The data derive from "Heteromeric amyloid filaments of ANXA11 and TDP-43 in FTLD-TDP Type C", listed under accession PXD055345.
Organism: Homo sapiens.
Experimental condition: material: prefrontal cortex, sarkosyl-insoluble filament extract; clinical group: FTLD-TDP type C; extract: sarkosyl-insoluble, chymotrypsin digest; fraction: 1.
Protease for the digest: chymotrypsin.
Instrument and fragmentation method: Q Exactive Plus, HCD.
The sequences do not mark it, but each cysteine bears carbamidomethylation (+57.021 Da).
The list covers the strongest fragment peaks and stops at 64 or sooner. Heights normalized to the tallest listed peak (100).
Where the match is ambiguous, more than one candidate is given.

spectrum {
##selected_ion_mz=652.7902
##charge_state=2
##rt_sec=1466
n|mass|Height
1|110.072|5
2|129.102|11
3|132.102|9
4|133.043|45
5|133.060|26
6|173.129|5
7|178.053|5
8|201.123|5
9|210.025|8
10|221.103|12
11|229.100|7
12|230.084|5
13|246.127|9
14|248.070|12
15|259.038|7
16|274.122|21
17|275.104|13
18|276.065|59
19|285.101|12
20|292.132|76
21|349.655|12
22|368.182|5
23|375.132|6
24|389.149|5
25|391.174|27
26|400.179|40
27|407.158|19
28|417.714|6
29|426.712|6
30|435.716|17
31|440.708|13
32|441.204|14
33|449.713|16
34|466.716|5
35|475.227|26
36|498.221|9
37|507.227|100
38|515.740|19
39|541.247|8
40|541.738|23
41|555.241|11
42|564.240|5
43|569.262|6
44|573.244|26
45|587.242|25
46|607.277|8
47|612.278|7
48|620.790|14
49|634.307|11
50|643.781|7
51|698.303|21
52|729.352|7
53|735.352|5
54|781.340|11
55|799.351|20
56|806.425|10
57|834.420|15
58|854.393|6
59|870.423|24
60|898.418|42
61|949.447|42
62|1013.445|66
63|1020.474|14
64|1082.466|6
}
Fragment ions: 132.102 [y1+], 292.132 [y2+], 407.158 [y3+], 607.277 [y5+], 1020.474 [y8+], 285.101 [b2+], 441.204 [b3+], 569.262 [b4+], 698.303 [b5+], 349.655 [b5++], 799.351 [b6+], 400.179 [b6++], 898.418 [b7+], 449.713 [b7++], 1013.445 [b8+], 507.227 [b8++], 587.242 [b9++], 274.122 [y2-H2O+], 389.149 [y3-H2O+], 221.103 [b2-CH4SO+], 634.307 [b5-CH4SO+], 735.352 [b6-CH4SO+], 781.340 [b6-H2O+], 391.174 [b6-H2O++], 834.420 [b7-CH4SO+], 440.708 [b7-H2O++], 949.447 [b8-CH4SO+], 498.221 [b8-H2O++], 870.423 [a7+], 620.790 [precursor-CH4SO++], 643.781 [precursor-H2O++], 173.129 [int TV-CO], 201.123 [int TV], 248.070 [int DC-CO], 276.065 [int DC], 375.132 [int VDC], 110.072 [Imm-H], 133.043 [Imm-C(cam)]
Possible sequences:
1. M(ox)HRQETVDCL [near certain, 98%]
Modified residues: oxidation on M1
Calculated monoisotopic mass: 1303.5649 Da
Mass error: +0.7 ppm
Bonds covered: 8 of 9
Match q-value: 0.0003
Measured neutral mass: 1303.566 Da